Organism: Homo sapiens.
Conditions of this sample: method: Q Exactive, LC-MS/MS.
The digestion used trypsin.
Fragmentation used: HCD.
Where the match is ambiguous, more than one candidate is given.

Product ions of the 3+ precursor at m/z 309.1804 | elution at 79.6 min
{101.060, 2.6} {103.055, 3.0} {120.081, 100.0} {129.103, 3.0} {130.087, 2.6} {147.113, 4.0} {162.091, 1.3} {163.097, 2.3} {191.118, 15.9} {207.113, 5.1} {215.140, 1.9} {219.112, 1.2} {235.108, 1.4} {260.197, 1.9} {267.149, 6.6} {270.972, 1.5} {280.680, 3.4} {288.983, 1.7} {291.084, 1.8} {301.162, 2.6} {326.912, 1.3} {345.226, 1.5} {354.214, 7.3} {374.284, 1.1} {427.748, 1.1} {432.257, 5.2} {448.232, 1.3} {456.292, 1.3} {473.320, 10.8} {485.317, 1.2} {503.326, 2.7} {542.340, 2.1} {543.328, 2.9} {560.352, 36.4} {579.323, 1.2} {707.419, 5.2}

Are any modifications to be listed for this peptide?
None.

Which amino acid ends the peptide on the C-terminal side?
Lysine (K).

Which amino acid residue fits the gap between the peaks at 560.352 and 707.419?
The gap amounts to 147.067; the matching residue is phenylalanine (F) at residue mass 147.068.

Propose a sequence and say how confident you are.
AFFSGRLK
Posterior probability: 99%
Not ruled out: nothing close

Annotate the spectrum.
immonium F 120.08, y(1)-H2O 129.10, y(1)-NH3 130.09, y(1) 147.11, a(2) 191.12, int(FS-CO) 207.11, b(2) 219.11, int(FS) 235.11, y(2) 260.20, y(5)^2+ 280.68, int(SGR) 301.16, y(6)^2+ 354.21, y(7)^2+ 427.75, int(FSGR) 448.23, y(4)-NH3 456.29, y(4) 473.32, y(5)-H2O 542.34, y(5)-NH3 543.33, y(5) 560.35, y(6) 707.42

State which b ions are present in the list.
b2.

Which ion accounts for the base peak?
The peak at m/z 120.081 is immonium F: the immonium ion of phenylalanine.